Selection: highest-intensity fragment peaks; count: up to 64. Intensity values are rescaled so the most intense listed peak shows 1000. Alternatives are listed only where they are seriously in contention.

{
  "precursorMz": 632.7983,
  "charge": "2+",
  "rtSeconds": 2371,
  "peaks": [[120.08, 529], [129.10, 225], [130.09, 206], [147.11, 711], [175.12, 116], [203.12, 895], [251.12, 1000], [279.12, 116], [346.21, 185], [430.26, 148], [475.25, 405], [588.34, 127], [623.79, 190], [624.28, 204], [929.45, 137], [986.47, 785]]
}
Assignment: FMGPDEIEAQK [confident, 99%]
Calculated mass: 1263.5805 Da; Bonds covered: 6 of 10; Order taken from the database: F1-M2, P4-E6, A9-Q10
Fragment assignments: 120.08 immonium F, 129.10 y1-H2O, 130.09 y1-NH3, 147.11 y1, 251.12 a2, 279.12 b2, 346.21 y3, 475.25 y4, 588.34 y5, 623.79 prec-H2O²⁺, 624.28 prec-NH3²⁺, 929.45 y8, 986.47 y9

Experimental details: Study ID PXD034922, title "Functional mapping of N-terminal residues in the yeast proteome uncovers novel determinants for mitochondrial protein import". The sample analysed here came from Saccharomyces cerevisiae. IgG affinity purification of protein A-tagged NAT subunits with ribosomes; overnight trypsin digestion; nanoLC C18 50 cm column, 98 min gradient; Q Exactive Plus, positive mode, Top20 data-dependent HCD. Experimental condition: strain: BY4741; material: cells; genotype: NAT3-protein A tagged; treatment: bait Nat3p (NatB); extract: IgG affinity purification of translating ribosomes (sel-TRAP). Peptides were generated by digestion with trypsin. The data were collected using HCD fragmentation.